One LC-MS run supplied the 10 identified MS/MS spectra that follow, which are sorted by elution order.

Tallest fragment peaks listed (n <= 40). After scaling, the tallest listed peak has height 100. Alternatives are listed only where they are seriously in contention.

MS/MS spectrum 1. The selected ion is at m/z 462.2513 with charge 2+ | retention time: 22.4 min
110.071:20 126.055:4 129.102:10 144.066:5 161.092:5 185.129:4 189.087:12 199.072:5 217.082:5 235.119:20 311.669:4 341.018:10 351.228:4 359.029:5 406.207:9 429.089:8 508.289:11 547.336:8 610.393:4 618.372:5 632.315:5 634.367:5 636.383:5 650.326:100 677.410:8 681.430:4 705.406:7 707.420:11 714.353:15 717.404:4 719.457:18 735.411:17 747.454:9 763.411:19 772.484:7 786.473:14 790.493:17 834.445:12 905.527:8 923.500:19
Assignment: DTAKPHIAA - 99%
Theoretical neutral mass: 922.4872 Da
Protein's organism: Homo sapiens
Ion assignments:
  650.326 b6+
  110.071 immonium H
  235.119 int(PH)
  763.411 b7+
  923.500 precursor+
  735.411 a7+
  189.087 a2+
  834.445 b8+
  707.420 y7+
  508.289 y5+
  636.383 y6+
  161.092 y2+
  199.072 b2-H2O+
  217.082 b2+
  632.315 b6-H2O+
  185.129 int(IA)

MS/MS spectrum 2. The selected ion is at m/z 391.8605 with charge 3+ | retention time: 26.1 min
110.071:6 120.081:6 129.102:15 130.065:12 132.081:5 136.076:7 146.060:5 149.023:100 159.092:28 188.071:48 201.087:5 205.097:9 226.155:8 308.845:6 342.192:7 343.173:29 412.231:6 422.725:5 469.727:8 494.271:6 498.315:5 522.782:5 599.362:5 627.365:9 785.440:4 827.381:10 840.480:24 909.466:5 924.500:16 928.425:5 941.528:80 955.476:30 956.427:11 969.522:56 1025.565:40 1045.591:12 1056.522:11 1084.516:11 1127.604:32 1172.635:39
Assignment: KPWDSRGQEA - 90%
Theoretical neutral mass: 1172.5574 Da
Protein's organism: Homo sapiens
Ion assignments:
  955.476 b8+
  159.092 immonium W
  1084.516 b9+
  1056.522 a9+
  226.155 b2+
  469.727 b8-NH3++
  412.231 b3+
  201.087 y2-H2O+

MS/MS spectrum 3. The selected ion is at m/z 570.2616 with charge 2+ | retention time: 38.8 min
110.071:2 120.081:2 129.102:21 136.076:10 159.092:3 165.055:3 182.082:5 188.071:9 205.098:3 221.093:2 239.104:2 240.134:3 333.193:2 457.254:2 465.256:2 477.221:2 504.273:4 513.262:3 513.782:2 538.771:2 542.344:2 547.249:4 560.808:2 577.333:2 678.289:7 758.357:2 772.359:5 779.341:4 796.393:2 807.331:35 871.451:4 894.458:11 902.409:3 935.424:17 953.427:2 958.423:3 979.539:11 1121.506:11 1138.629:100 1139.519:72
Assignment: SSRSEMEKW - 98%
Theoretical neutral mass: 1138.5077 Da
Protein's organism: Homo sapiens
Ion assignments:
  1139.519 precursor+
  807.331 b7+
  935.424 b8+
  678.289 b6+
  547.249 b5+
  779.341 a7+
  205.098 y1+
  159.092 immonium W
  333.193 y2+

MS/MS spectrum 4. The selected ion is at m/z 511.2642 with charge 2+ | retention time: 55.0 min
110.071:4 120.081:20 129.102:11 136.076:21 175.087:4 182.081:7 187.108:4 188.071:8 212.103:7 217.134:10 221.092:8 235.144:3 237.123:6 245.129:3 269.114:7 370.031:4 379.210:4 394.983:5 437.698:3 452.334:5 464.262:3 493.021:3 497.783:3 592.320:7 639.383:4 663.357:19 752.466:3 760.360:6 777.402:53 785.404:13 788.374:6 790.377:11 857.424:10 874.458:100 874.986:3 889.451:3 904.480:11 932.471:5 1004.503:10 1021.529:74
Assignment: FPNAQRAFA - 99%
Theoretical neutral mass: 1020.5141 Da
Protein's organism: Homo sapiens
Ion assignments:
  874.458 y8+
  777.402 y7+
  120.081 immonium F
  663.357 y6+
  785.404 b7+
  904.480 a8+
  857.424 y8-NH3+
  217.134 a2+
  592.320 y5+
  212.103 int(PN)
  237.123 y2+
  932.471 b8+
  245.129 b2+
  464.262 y4+

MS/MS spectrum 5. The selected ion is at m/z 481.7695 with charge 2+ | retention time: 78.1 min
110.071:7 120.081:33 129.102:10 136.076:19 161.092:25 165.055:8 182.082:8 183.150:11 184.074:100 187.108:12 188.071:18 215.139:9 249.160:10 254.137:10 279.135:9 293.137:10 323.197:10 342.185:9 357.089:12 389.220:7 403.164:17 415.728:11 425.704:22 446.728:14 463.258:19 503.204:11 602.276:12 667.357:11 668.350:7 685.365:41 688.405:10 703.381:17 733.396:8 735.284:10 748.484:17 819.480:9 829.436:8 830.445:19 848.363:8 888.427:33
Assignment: QVLFQSVAA - 90%
Theoretical neutral mass: 961.5233 Da
Protein's organism: Homo sapiens
Ion assignments:
  685.365 b6-H2O+
  120.081 immonium F
  161.092 y2+
  703.381 b6+

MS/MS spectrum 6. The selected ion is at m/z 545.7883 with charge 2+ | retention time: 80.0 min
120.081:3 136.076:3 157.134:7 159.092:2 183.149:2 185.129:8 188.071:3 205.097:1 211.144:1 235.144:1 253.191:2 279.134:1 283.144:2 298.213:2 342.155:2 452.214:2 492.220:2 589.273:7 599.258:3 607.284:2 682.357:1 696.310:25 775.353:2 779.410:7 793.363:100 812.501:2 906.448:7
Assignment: LALPPGAEHW - 99%
Theoretical neutral mass: 1089.5607 Da
Protein's organism: Homo sapiens
Ion assignments:
  793.363 y7+
  696.310 y6+
  185.129 b2+
  589.273 int(PPGAEH)
  157.134 a2+
  906.448 y8+
  599.258 y5+
  342.155 y2+
  492.220 int(PGAEH)
  298.213 b3+
  452.214 int(PPGAE)
  775.353 y7-H2O+
  159.092 immonium W
  183.149 int(LP-CO)
  205.097 y1+
  211.144 int(LP)

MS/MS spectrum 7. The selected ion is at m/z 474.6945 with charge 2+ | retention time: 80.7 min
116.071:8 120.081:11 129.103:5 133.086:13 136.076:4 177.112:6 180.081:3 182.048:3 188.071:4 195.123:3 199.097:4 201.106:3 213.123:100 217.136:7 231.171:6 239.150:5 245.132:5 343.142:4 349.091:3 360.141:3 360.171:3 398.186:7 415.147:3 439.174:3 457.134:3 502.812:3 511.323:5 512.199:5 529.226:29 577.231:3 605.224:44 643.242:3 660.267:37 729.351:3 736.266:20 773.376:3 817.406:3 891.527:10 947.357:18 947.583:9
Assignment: MPMGGMMPP - 95%
Theoretical neutral mass: 947.3737 Da
Protein's organism: Homo sapiens
Ion assignments:
  213.123 y2+
  605.224 b6+
  736.266 b7+
  116.071 y1+
  343.142 int(PMGG)
  577.231 a6+
  201.106 a2+
  360.141 b3+

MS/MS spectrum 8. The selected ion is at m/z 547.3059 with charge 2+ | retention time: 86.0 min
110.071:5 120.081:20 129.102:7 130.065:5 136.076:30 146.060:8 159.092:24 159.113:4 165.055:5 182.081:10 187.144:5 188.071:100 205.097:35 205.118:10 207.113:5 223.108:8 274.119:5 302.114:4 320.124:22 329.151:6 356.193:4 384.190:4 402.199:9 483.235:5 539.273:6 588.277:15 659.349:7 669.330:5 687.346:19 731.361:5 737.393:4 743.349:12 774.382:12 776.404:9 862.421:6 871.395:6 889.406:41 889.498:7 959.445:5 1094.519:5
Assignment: AATIIQKYW - 85%
Theoretical neutral mass: 1092.5968 Da
Protein's organism: Homo sapiens
Ion assignments:
  205.097 y1+
  136.076 immonium Y
  159.092 immonium W
  889.498 b8+
  737.393 y5+
Probable second peptide in the scan: KSADWVSDW, charge 2, m/z 547.25; its peaks: y2+ 320.124, b4+ 402.199, b5+ 588.277, b6+ 687.346, b7+ 774.382, b8+ 889.406

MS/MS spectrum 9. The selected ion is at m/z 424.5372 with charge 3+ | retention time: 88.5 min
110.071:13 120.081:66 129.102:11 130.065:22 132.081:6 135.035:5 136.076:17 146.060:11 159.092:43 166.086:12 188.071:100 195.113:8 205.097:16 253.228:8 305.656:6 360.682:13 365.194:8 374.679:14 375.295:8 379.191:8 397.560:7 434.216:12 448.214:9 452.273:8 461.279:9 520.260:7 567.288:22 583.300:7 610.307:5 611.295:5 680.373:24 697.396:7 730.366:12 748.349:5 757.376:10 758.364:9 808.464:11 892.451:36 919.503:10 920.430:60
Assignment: ATHGSRFYFW - 90%
Theoretical neutral mass: 1270.5883 Da
Protein's organism: Homo sapiens
Ion assignments:
  120.081 immonium F
  920.430 b8+
  159.092 immonium W
  136.076 immonium Y
  205.097 y1+
  110.071 immonium H
  757.376 b7+
  379.191 b7++
  305.656 b6++
  610.307 b6+

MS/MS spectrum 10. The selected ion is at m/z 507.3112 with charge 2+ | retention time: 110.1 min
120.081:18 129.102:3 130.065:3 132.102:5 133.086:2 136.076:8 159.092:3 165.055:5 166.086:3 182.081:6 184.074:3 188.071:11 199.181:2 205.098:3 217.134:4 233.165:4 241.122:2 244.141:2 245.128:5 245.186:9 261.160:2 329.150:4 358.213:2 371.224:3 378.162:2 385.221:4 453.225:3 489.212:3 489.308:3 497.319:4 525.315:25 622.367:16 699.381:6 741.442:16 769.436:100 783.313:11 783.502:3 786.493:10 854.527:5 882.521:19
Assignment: SRPALPFIL - 99%
Theoretical neutral mass: 1012.6070 Da
Protein's organism: Homo sapiens
Ion assignments:
  769.436 b7+
  525.315 b5+
  882.521 b8+
  120.081 immonium F
  741.442 a7+
  622.367 b6+
  245.186 y2+
  245.128 int(PF)
  132.102 y1+
  854.527 a8+
  217.134 int(PF-CO)
  385.221 b7++
  233.165 int(FI-CO)
  497.319 a5+
  489.308 y4+
  261.160 int(FI)
  358.213 int(LPF)
  244.141 b2+

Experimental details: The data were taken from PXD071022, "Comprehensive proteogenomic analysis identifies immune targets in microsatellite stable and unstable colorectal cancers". Species of origin: Homo sapiens. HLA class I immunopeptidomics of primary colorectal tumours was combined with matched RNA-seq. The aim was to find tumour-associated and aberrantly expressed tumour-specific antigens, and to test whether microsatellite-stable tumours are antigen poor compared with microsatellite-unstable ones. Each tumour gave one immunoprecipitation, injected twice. Recorded for this sample: material: primary tumor tissue (colon); clinical group: colorectal adenocarcinoma; extract: HLA class I peptides (W6/32 immunoprecipitation). Note that the peptides were measured with no protease digestion. The mass spectrometer used for acquisition was Orbitrap Ascend.